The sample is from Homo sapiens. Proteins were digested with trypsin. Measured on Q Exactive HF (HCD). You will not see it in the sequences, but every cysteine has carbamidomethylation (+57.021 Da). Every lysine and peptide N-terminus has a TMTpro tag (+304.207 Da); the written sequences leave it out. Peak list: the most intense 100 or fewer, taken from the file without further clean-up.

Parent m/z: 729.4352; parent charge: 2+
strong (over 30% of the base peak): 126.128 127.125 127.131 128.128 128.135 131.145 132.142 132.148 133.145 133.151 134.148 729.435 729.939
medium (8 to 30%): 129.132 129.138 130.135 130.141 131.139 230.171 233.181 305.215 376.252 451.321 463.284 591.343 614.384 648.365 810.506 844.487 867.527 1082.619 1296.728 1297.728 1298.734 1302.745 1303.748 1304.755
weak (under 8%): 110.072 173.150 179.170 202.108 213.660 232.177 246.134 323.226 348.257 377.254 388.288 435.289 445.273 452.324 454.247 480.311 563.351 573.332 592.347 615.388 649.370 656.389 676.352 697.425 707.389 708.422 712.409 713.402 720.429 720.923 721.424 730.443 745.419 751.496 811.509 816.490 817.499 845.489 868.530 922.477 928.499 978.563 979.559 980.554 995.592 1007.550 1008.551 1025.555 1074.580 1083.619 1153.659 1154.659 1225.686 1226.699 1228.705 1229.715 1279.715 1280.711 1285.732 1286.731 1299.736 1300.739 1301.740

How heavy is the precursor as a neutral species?
Result 1456.856 Da; calc: (m/z − 1.00728) × 2.

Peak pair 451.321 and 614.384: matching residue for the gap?
The two peaks differ by 163.063; this matches tyrosine (Y), residue mass 163.063.

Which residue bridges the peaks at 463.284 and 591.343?
A residue mass of 128.059, that of glutamine (Q), matches the observed gap of 128.059.

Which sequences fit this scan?
  ASQGPVYK (confidence 99%)

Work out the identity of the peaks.
451.321 y1
614.384 y2
810.506 y4
867.527 y5
995.592 y6
1082.619 y7
376.252 b1
463.284 b2
591.343 b3
648.365 b4
745.419 b5
844.487 b6
1007.550 b7
978.563 y6-NH3
445.273 b2-H2O
573.332 b3-H2O
348.257 a1
435.289 a2
563.351 a3
816.490 a6
979.559 a7
720.429 precursor-H2O²⁺
720.923 precursor-NH3²⁺
729.435 precursor²⁺
305.215 cleaved tag
126.128 tag reporter
127.125 tag reporter
127.131 tag reporter
128.128 tag reporter
128.135 tag reporter
129.132 tag reporter
129.138 tag reporter
130.135 tag reporter
130.141 tag reporter
131.139 tag reporter
131.145 tag reporter
132.142 tag reporter
132.148 tag reporter
133.145 tag reporter
133.151 tag reporter
134.148 tag reporter
377.254 b1+i
452.324 y1+i
592.347 b3+i
615.388 y2+i
649.370 b4+i
721.424 precursor-NH3²⁺+i
729.939 precursor²⁺+i
730.443 precursor²⁺+2i
811.509 y4+i
817.499 a6+i
845.489 b6+i
868.530 y5+i
980.554 a7+i
1008.551 b7+i
1083.619 y7+i

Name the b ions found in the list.
b1, b2, b3, b4, b5, b6 and b7.

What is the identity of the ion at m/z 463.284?
Ion b2 is the peak at m/z 463.284: the first 2 residues (AS), charge 1+.

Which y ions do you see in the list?
y1, y2, y4, y5, y6 and y7.

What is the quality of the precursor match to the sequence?
A theoretical m/z of 729.4340 puts the error at +1.6 ppm.